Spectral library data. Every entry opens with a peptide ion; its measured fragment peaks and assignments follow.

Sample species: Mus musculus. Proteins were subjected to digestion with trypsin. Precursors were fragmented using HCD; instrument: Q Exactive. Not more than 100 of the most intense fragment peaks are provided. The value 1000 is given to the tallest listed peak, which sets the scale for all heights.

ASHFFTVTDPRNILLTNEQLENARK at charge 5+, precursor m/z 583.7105
201.124 [126] [internal-TV]
210.026 [171]
215.140 [31] [internal-LT]
216.098 [69] [internal-TN]
217.082 [33] [internal-TD]
221.128 [111] [internal-FT-CO]
225.099 [32] [internal-SH]
227.176 [35] [internal-IL]
248.161 [72]
249.124 [64] [internal-FT]
262.086 [34]
283.144 [69]
296.136 [137] [b3]
332.167 [90]
368.206 [99] [internal-PRN]
372.163 [37]
372.697 [75]
403.163 [97]
420.741 [31] [y7-H2O²⁺]
424.186 [35]
442.196 [63]
443.203 [149] [b4]
453.292 [83]
469.203 [31]
469.772 [176]
470.191 [37]
473.518 [34]
481.290 [232] [internal-PRNI]
485.260 [61] [y8-H2O²⁺]
488.297 [121] [y4]
494.268 [65] [y8²⁺]
508.246 [66]
526.308 [87]
551.289 [210] [y9²⁺]
566.220 [171]
572.626 [33]
590.275 [72] [b5]
594.376 [153] [internal-PRNIL]
601.811 [297] [y10²⁺]
617.338 [216] [y5]
618.282 [67]
619.283 [94]
631.026 [100]
631.354 [181]
637.027 [1000] [y16³⁺]
638.285 [66]
643.310 [58]
644.858 [102]
652.408 [155]
658.353 [338] [y11²⁺]
669.393 [33]
673.312 [241] [b6-H2O]
674.828 [65]
675.328 [145]
681.855 [74]
687.334 [101] [b12²⁺]
691.320 [236] [b6]
697.364 [31]
701.394 [92]
703.365 [31]
707.464 [118]
709.050 [78] [y18³⁺]
709.386 [167] [y18³⁺ iso1]
714.897 [37] [y12²⁺]
716.346 [90]
716.848 [211]
725.348 [212]
725.842 [235]
730.424 [240] [y6]
731.414 [93]
734.869 [32] [b13-H2O²⁺]
735.373 [35] [b13-NH3²⁺]
742.403 [67]
742.752 [31]
743.879 [132] [b13²⁺]
744.918 [179]
748.321 [74]
757.377 [35]
766.327 [195]
772.385 [32] [b7-H2O]
773.390 [73]
774.914 [57]
781.896 [108]
790.385 [34] [b7]
791.424 [71] [b14-H2O²⁺]
800.420 [55] [b14²⁺]
841.447 [36] [y7-NH3]
857.441 [128]
858.480 [184] [y7]
870.476 [155]
923.538 [75]
938.524 [137]
983.552 [211]
987.522 [93] [y8]
988.509 [30]
1006.462 [128] [b9]
1037.602 [59]
1051.604 [195]
1052.586 [70]
1101.562 [80] [y9]
Assignment confidence: 99%

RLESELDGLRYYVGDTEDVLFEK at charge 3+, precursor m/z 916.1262
216.099 [54]
240.134 [64]
242.150 [46]
244.166 [55]
246.183 [61]
258.146 [153] [y2-H2O]
261.161 [42]
276.157 [193] [y2]
277.119 [53]
329.183 [39]
345.156 [241]
363.167 [280]
382.207 [41] [b3-NH3]
399.235 [47] [b3]
423.226 [248] [y3]
443.235 [41]
448.255 [47]
476.251 [42]
503.271 [41]
530.266 [46]
536.309 [166] [y4]
541.319 [40]
577.285 [178]
581.777 [54]
585.326 [73] [b10²⁺]
589.846 [362]
615.319 [41] [b5]
635.378 [262] [y5]
655.817 [38]
658.326 [44]
690.368 [146]
698.362 [45]
711.861 [48]
748.380 [170] [b12²⁺]
748.895 [53]
789.417 [232]
790.441 [151]
791.418 [65]
797.920 [138] [b13²⁺]
823.734 [39]
826.421 [47] [b14²⁺]
829.079 [163]
843.422 [566] [b7]
883.941 [588] [b15²⁺]
896.451 [46]
901.447 [41]
910.451 [206] [precursor-NH3³⁺]
912.216 [64]
912.472 [261]
918.486 [49]
919.479 [158]
924.480 [43]
952.477 [497] [y16²⁺]
980.497 [126] [y8]
998.992 [60] [b17²⁺]
999.487 [118] [b17²⁺ iso1]
1040.470 [44]
1048.503 [43]
1056.501 [1000] [b18²⁺]
1076.560 [45]
1081.569 [249]
1082.543 [376]
1083.540 [382]
1092.542 [46]
1106.036 [359] [b19²⁺]
1121.102 [149]
1122.073 [44]
1124.585 [119]
1135.565 [59]
1148.590 [48]
1149.083 [113]
1152.572 [243]
1153.584 [405] [b20-H2O²⁺]
1154.589 [414]
1162.580 [539] [b20²⁺]
1177.616 [61]
1178.683 [118]
1178.934 [60]
1179.274 [189]
1222.125 [121]
1234.604 [71]
1236.134 [246]
1236.619 [376]
1243.117 [453]
1244.098 [271]
1249.639 [42]
1281.621 [67]
1282.635 [362]
1283.629 [597]
1287.651 [68]
1295.655 [55]
1300.638 [353] [b22²⁺]
1309.642 [68]
1352.659 [65]
1353.672 [485]
1354.675 [771]
1466.758 [165]
1467.754 [331]
1478.772 [42]
1578.811 [45]
Assignment confidence: 99%

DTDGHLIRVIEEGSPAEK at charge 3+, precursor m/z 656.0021
141.103 [41] [internal-PA-CO]
144.066 [133]
147.113 [394] [y1]
150.066 [47]
166.062 [62]
167.093 [189] [internal-GH-CO]
169.098 [77] [internal-PA]
189.087 [232] [a2]
195.088 [354] [internal-GH]
199.072 [128] [b2-H2O]
204.078 [41]
211.120 [86]
217.083 [126] [b2]
221.104 [59]
222.087 [151]
239.114 [916]
258.145 [165] [y2-H2O]
276.155 [122] [y2]
294.182 [112]
298.140 [164] [internal-PAE]
308.136 [41]
314.099 [68] [b3-H2O]
326.147 [88]
381.214 [288]
441.174 [51]
444.246 [225] [y4]
454.734 [227] [b8²⁺]
480.285 [105]
490.271 [40]
498.195 [141] [a5]
504.268 [235] [b9²⁺]
526.190 [170] [b5]
526.628 [141]
526.962 [154]
545.635 [187] [y15³⁺]
560.810 [116] [b10²⁺]
583.977 [201] [y16³⁺]
588.301 [153] [y6]
591.272 [45]
595.805 [109]
604.811 [405]
607.824 [173] [y11²⁺]
611.270 [41]
611.655 [63]
615.803 [43]
616.324 [47] [b11-H2O²⁺]
617.660 [250] [y17³⁺]
625.331 [129] [b11²⁺]
628.812 [87]
629.322 [62]
633.320 [47]
637.325 [53]
637.818 [46]
639.272 [127] [b6]
644.327 [94]
646.330 [475]
649.999 [465] [precursor-H2O³⁺]
664.366 [344] [y12²⁺]
689.854 [92] [b12²⁺]
690.352 [97] [b12²⁺ iso1]
716.294 [60]
717.335 [178]
718.362 [183] [b13²⁺]
720.907 [597] [y13²⁺]
739.368 [40]
740.447 [43]
741.446 [46]
752.355 [53] [b7]
752.874 [187] [b14-H2O²⁺]
753.375 [204] [b14-H2O²⁺ iso1]
761.880 [266] [b14²⁺]
789.435 [179] [y14²⁺]
801.406 [47] [b15-H2O²⁺]
801.900 [61] [b15-NH3²⁺]
810.407 [52] [b15²⁺]
817.948 [278] [y15²⁺]
828.375 [74] [y8-H2O]
830.390 [134]
845.926 [120] [b16²⁺]
846.394 [302]
866.455 [50] [y16-H2O²⁺]
869.504 [81]
875.462 [386] [y16²⁺]
883.436 [79]
901.448 [42] [b17-H2O²⁺]
910.440 [80] [b17²⁺]
929.457 [106]
959.468 [69] [y9]
983.521 [50]
984.525 [176]
998.469 [56]
1007.533 [53] [b9]
1016.480 [42]
1053.546 [95]
1058.530 [43] [y10]
1070.554 [225]
1071.557 [1000]
1120.603 [40] [b10]
1504.737 [52] [b14-H2O]
1522.753 [74] [b14]
Assignment confidence: 99%

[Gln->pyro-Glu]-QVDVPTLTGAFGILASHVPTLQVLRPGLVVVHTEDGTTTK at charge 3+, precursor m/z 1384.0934
284.196 [53] [internal-GIL]
294.181 [150] [internal-PTL-H2O]
312.192 [97] [internal-PTL]
326.135 [152] [b3]
395.230 [119]
397.208 [376] [a4]
413.240 [309] [internal-PTLT]
425.203 [438] [b4]
507.277 [539] [y5]
523.288 [52]
541.298 [223] [internal-PTLTGA]
605.293 [185] [b6-H2O]
622.304 [104] [y6]
623.304 [148] [b6]
660.372 [65]
688.365 [125]
718.376 [289] [b7-H2O]
736.386 [92] [b7]
745.387 [111]
837.436 [127] [b8]
852.392 [94] [y8]
855.462 [53] [y16²⁺]
858.468 [111]
876.447 [107] [b9-H2O]
953.530 [51]
965.495 [135] [b10]
989.451 [124] [y9]
1025.577 [60] [y19²⁺]
1062.598 [65]
1088.515 [64] [y10]
1105.282 [98]
1138.968 [98]
1169.588 [56] [b12]
1172.156 [61] [y22-H2O²⁺]
1176.662 [76]
1177.643 [66]
1181.162 [951] [y22²⁺]
1230.702 [236] [y23²⁺]
1231.685 [139]
1236.692 [110]
1242.697 [956]
1270.041 [51]
1275.721 [168] [y37³⁺]
1276.051 [469] [y37³⁺ iso1]
1282.669 [58] [b13]
1299.233 [302] [b25²⁺]
1314.393 [54]
1335.719 [51]
1342.740 [362] [y25²⁺]
1365.753 [101]
1369.754 [155] [y26-NH3²⁺]
1372.420 [79]
1378.085 [108] [precursor-H2O³⁺]
1378.407 [464] [precursor-NH3³⁺]
1378.760 [1000]
1426.294 [47] [y27-NH3²⁺]
1434.803 [452] [y27²⁺]
1482.821 [52] [y28-NH3²⁺]
1491.347 [110] [y28²⁺]
1510.877 [48]
1511.346 [66] [y29-NH3²⁺]
1519.858 [451] [y29²⁺]
1532.356 [55]
1553.816 [165] [b16]
1581.420 [54] [b31²⁺]
1584.879 [47] [y30-NH3²⁺]
1593.394 [331] [y30²⁺]
1610.409 [72]
1628.909 [114] [y31²⁺]
1648.912 [73] [y32-NH3²⁺]
1657.423 [520] [y32²⁺]
1672.871 [49] [b17-H2O]
1690.886 [107] [b17]
1699.438 [88] [y33-NH3²⁺]
1707.946 [540] [y33²⁺]
1764.484 [101] [y34²⁺]
1789.951 [356] [b18]
1815.005 [93] [y35²⁺]
1822.495 [190] [b35²⁺]
1854.523 [59] [y36-H2O²⁺]
1855.038 [171] [y36-NH3²⁺]
1863.533 [460] [y36²⁺]
2361.328 [136] [y22]
2363.292 [64]
Assignment confidence: 99%